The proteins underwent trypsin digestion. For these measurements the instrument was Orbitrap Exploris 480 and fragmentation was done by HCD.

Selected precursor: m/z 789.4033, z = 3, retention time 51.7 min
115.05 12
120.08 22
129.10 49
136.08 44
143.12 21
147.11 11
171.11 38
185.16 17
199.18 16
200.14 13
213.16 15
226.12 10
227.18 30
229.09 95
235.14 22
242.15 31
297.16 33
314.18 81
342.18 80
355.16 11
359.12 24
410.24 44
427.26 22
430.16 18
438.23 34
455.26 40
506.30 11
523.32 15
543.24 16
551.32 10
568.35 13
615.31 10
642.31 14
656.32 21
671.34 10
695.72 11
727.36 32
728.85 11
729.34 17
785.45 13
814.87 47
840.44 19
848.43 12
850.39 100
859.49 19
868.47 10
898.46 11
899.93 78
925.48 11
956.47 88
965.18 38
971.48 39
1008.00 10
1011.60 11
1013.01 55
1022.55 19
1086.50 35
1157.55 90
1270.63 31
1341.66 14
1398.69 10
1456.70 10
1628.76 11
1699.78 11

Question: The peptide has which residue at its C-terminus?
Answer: Residue: lysine (K).

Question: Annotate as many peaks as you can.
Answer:
850.39  y16 2+
229.09  b3
1157.55  y10
956.47  y18 2+
314.18  a4
342.18  b4
899.93  y17 2+
1013.01  y19 2+
129.10  y1-H2O
814.87  y15 2+
136.08  immonium Y
455.26  b5
971.48  y8
1086.50  y9
438.23  b5-NH3
727.36  y6
1270.63  y11
227.18  internal II
359.12  internal AGDD
427.26  a5
656.32  y5
840.44  y7
185.16  internal LV-CO
199.18  internal II-CO
213.16  internal LV
1341.66  y12
568.35  b6
115.05  b2
1699.78  y16
1628.76  y15
147.11  y1
728.85  y13 2+
1456.70  y13
551.32  b6-NH3
671.34  y12 2+

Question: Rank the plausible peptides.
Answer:
1. GGNIILVAGDDAIADMLASRYCK [firm]
Likely co-fragmented peptide: VAALMEVLKLAPQEYVDNFYGDVKAEIK/4 at m/z 789.17, with b2 171.11, b3 242.15, b6 615.31, y8 859.49, y9 1022.55, y12 1398.69